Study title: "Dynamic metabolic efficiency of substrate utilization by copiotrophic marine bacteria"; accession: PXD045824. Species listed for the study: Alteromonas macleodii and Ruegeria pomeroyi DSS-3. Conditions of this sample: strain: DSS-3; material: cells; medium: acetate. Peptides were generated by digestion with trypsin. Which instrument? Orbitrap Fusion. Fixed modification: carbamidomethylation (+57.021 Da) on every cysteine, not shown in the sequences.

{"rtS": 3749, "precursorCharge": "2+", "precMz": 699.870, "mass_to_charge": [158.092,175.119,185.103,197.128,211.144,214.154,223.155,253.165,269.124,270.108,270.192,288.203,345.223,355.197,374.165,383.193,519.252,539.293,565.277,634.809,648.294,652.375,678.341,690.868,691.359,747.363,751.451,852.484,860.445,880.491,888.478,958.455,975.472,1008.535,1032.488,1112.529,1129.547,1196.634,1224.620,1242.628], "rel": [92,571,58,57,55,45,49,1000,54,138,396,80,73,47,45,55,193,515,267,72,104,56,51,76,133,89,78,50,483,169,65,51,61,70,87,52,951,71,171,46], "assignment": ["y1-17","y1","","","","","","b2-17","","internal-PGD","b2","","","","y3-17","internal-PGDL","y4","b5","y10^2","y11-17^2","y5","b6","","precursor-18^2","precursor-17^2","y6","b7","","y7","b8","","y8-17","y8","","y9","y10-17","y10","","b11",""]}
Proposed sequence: LRPGDLVEQSER, confident, 99%
Modified residues: none; Molecular formula: C58H99N19O21; Calculated monoisotopic mass: 1397.7263 Da; Intensity explained: 87%; Backbone bonds with an ion: 8 of 11; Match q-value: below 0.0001; Species: Ruegeria pomeroyi; Precursor neutral mass: 1397.725 Da